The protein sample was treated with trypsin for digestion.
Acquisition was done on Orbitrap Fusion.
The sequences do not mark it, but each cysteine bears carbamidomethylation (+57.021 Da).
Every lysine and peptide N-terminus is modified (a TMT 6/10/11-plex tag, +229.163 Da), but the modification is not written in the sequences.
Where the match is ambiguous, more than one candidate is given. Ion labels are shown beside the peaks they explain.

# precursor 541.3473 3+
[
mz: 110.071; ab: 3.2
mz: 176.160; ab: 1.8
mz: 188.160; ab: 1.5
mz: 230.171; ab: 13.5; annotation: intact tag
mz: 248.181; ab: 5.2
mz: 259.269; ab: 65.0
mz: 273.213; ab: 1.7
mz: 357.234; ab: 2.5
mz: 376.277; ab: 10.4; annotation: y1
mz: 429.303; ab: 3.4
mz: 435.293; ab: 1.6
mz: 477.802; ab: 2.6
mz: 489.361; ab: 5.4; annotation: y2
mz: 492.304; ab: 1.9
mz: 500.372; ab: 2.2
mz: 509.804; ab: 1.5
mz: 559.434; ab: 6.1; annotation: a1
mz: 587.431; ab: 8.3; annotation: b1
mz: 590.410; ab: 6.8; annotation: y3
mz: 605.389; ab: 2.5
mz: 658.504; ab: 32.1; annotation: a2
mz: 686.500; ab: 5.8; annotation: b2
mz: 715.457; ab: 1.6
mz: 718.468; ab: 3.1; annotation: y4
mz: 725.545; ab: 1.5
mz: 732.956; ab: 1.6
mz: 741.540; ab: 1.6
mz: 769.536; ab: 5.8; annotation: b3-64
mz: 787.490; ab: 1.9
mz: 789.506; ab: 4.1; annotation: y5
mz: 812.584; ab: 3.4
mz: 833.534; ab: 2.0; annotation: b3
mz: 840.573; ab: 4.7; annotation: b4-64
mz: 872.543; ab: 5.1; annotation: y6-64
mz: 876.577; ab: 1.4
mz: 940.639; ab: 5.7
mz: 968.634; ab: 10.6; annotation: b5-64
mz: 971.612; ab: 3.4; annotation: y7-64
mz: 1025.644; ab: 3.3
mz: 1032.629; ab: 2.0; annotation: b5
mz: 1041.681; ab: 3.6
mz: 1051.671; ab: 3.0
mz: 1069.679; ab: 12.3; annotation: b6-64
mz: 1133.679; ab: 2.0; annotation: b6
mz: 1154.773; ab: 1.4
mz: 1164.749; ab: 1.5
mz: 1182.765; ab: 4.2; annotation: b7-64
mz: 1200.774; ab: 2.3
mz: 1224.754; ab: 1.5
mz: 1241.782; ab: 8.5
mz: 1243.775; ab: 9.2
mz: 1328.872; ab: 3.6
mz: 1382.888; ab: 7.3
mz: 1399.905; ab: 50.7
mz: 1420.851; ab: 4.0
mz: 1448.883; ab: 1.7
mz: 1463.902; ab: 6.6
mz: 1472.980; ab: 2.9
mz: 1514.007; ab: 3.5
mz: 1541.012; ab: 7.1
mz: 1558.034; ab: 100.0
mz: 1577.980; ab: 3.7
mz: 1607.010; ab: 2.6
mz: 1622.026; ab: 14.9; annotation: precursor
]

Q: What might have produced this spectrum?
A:
1) KVM(+15.99)AQTIK - 99%

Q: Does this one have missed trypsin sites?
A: Number missed: 1, directly after K1.

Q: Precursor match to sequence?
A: Theory gives m/z 541.3475; the error is then -0.3 ppm.

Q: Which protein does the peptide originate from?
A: Uncharacterized membrane protein YmfM (ymfM, O31771), residues 271 to 278; number of other genes with the same peptide: 1.

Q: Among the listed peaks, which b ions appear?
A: b1, b2, b3, b5 and b6.